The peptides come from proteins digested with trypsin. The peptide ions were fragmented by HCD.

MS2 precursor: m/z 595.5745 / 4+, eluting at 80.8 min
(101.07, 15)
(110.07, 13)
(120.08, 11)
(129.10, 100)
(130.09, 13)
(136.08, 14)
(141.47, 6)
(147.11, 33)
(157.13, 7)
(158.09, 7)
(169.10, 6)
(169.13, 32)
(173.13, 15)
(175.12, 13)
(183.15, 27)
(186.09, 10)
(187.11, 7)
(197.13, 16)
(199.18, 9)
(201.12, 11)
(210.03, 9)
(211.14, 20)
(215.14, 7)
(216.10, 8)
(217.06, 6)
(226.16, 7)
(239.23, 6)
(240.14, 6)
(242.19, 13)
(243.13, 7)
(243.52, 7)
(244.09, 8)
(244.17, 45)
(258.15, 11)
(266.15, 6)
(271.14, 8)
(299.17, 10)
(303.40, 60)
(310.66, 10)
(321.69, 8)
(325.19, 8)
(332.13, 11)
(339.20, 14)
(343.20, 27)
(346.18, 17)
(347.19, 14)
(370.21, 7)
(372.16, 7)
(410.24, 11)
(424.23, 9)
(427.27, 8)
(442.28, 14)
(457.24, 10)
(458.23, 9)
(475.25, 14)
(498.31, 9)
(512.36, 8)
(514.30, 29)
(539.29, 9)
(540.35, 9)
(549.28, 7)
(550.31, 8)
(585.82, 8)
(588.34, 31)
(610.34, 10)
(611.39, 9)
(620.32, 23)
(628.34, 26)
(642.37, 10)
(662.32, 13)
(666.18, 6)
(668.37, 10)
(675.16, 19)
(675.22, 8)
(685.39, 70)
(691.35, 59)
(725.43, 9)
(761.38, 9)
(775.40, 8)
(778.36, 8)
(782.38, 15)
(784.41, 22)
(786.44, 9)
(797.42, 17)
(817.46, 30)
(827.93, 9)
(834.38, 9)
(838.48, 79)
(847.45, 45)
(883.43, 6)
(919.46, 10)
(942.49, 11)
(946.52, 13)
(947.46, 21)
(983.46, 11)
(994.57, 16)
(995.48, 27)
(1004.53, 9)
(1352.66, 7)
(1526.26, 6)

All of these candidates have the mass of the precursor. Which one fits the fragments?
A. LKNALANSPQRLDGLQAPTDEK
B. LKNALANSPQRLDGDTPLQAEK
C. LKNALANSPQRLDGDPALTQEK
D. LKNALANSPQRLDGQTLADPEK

B.

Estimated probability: 0.99
Assigned peaks: Q immonium = 101.07 | y1-H2O = 129.10 | y1-NH3 = 130.09 | y1 = 147.11 | b2 = 242.19 | y2-H2O = 258.15 | internal NAL = 299.17 | b3-NH3 = 339.20 | y6++ = 343.20 | y3 = 347.19 | internal NALA = 370.21 | b4-NH3 = 410.24 | b4 = 427.27 | y4-H2O = 457.24 | y4-NH3 = 458.23 | y4 = 475.25 | a5 = 512.36 | internal PLQAE = 539.29 | b5 = 540.35 | y5 = 588.34 | internal PQRLD = 610.34 | b6 = 611.39 | y6-NH3 = 668.37 | y6 = 685.39 | b7 = 725.43 | y14-H2O++ = 775.40 | y14++ = 784.41 | y7 = 786.44 | b15++ = 797.42 | y15++ = 827.93